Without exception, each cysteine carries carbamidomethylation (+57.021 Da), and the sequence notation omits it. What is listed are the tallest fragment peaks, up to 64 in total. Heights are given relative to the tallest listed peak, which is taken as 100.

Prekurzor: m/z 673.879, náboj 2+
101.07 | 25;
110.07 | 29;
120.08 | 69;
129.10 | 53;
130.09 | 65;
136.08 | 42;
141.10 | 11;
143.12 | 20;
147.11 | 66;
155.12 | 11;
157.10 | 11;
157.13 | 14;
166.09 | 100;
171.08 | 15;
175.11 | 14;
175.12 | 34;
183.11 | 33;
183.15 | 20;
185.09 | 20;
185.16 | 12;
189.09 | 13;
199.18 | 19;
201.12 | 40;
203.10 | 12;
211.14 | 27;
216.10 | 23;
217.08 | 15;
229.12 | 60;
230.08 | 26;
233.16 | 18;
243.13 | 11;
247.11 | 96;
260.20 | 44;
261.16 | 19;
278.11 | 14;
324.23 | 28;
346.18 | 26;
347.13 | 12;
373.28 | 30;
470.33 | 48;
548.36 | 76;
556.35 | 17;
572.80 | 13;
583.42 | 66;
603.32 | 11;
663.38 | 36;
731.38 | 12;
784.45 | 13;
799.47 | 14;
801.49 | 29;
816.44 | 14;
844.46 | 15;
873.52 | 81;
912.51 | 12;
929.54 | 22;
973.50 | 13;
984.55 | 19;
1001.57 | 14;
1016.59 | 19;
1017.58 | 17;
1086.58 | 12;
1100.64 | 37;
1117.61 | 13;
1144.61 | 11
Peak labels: 175.12 is y1 +R, 548.36 is y4 +LIF, 663.38 is y5 +N[Deamidated], 873.52 is y7 +PI, 1001.57 is y8 +Q, 1100.64 is y9 +V, 247.11 is b2 +VM[Oxidation], 346.18 is b3 +V, 984.55 is y8-NH3, 183.11 is b2-CH4SO, 101.07 is Q immonium, 120.08 is F immonium
Candidate: VM[Oxidation]VQPIN[Deamidated]LIFR, 99%
PTMs: oxidation on M2 and deamidation on N7
Elemental formula: C62H103N15O16S
Calculated monoisotopic mass: 1345.7428 Da
Matched intensity: 30%
Species: Homo sapiens
Observed mass: 1345.743 Da
Stretches of unproven order: V1-M2, P5-I6, L8-F10

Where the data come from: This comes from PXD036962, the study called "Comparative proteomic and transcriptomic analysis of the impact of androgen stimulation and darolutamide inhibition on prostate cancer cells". The sample comes from Homo sapiens. Experimental condition: strain: VCaP; material: prostate cancer cell line. The proteins were cleaved with trypsin. Instrument and fragmentation method: Q Exactive Plus, HCD.